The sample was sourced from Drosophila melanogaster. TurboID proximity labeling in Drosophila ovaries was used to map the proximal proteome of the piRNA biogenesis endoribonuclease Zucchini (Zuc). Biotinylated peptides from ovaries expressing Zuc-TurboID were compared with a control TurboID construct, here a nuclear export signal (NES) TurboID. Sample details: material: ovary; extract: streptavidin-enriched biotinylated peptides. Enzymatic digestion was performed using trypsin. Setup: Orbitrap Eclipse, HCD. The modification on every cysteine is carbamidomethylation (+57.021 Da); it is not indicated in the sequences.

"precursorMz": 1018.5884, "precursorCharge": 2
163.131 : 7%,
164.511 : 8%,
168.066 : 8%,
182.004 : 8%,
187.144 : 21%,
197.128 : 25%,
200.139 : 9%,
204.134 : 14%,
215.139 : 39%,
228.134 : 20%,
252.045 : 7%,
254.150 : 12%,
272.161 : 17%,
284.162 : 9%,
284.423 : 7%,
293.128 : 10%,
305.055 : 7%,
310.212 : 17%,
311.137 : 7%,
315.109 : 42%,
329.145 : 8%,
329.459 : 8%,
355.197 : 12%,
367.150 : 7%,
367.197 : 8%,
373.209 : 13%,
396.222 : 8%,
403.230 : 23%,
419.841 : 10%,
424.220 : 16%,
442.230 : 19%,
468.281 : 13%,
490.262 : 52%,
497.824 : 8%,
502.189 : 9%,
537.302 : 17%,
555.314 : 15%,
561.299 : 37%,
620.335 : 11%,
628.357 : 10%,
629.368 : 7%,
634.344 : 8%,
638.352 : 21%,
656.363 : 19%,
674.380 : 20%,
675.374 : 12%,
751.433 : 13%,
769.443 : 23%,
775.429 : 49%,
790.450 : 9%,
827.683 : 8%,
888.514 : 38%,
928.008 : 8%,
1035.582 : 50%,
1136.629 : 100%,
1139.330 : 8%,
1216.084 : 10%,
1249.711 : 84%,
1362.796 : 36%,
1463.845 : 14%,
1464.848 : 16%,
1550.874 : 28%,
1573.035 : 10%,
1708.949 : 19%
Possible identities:
1. ITLGTSTLLTFITLASAQGK [0.99]
Molecular formula: C92H158N22O29 | Precursor mass error: +2.8 ppm | Backbone bonds with an ion: 14 of 19 | Species: Drosophila melanogaster | Measured neutral mass: 2035.162 Da | Residues the ladder does not order: I1-T2, G4-T5, T7-L8, A17-Q18, G19-K20
Peak identities: 1136.629 -> y11 | 1249.711 -> y12 | 490.262 -> y5 | 1035.582 -> y10 | 775.429 -> y8 | 215.139 -> b2 | 888.514 -> y9 | 561.299 -> y6 | 1362.796 -> b13 | 1550.874 -> y15 | 197.128 -> b2-H2O | 769.443 -> b8-H2O | 403.230 -> y4 | 187.144 -> a2 | 1708.949 -> y17 | 656.363 -> b7-H2O | 310.212 -> b3-H2O | 272.161 -> int(TLG) | 1464.848 -> y14 M+1 | 555.314 -> b6-H2O | 204.134 -> y2 | 1463.845 -> y14 | 468.281 -> b5-H2O | 373.209 -> int(TLGT) | 254.150 -> int(TLG-H2O)